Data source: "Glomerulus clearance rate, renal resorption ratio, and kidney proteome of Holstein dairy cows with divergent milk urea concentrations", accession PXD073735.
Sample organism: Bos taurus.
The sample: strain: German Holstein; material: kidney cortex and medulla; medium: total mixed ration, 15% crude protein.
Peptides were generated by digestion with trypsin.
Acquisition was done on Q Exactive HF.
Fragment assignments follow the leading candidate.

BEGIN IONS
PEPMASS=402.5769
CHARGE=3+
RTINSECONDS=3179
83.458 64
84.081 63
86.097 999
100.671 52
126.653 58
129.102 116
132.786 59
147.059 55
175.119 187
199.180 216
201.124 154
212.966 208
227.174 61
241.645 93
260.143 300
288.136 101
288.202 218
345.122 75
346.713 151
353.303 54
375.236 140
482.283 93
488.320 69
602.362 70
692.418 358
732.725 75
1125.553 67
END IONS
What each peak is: 86.097 -> imm. L/I, 175.119 -> y1, 199.180 -> a2, 227.174 -> b2, 241.645 -> y4++, 260.143 -> internal LC(+71.04)-CO, 288.136 -> internal LC(+71.04), 288.202 -> y2, 346.713 -> y6++, 482.283 -> y4, 692.418 -> y6
Possible identities:
- LLC(+71.04)LPIHGIR: 0.99
Modified residues: propionamide on C3; Calculated monoisotopic mass: 1204.7114 Da; Precursor error: -2.1 ppm; Intensity explained: 67%; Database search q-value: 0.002; From protein: Inositol monophosphatase 1 (IMPA1, P20456); Position in protein: 182-191; Neutral mass: 1204.709 Da